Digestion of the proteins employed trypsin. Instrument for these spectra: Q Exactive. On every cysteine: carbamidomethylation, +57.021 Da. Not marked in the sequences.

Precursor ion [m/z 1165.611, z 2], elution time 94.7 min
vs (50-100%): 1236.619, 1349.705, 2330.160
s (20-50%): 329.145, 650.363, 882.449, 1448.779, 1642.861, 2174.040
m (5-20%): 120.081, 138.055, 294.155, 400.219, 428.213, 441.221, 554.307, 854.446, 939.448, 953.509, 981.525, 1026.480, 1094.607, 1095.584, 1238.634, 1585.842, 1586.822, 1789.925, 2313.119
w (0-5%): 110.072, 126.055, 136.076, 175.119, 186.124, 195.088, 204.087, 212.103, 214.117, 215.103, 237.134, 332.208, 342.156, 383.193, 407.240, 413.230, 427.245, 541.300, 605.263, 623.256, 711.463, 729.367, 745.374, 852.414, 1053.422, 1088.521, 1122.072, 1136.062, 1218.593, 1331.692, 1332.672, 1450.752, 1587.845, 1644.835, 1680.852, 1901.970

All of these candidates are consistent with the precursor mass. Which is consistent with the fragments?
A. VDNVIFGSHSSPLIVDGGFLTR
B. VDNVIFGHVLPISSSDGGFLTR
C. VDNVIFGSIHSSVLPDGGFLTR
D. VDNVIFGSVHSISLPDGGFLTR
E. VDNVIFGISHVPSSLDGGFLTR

VDNVIFGHVLPISSSDGGFLTR, listed as B.

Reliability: 0.99
What each peak is:
175.119: y1
650.363: y6
852.414: y8
939.448: y9
1026.480: y10
1236.619: y12
1349.705: y13
1448.779: y14
1585.842: y15
1642.861: y16
1789.925: y17
215.103: b2
329.145: b3
428.213: b4
541.300: b5
745.374: b7
882.449: b8
981.525: b9
1094.607: b10
1680.852: b16
1218.593: y12-H2O
1331.692: y13-H2O
1332.672: y13-NH3
400.219: a4
186.124: int NV-CO
195.088: int GH
214.117: int NV
237.134: int HV
294.155: int GHV
342.156: int FGH
407.240: int GHVL
441.221: int FGHV
110.072: H immonium
120.081: F immonium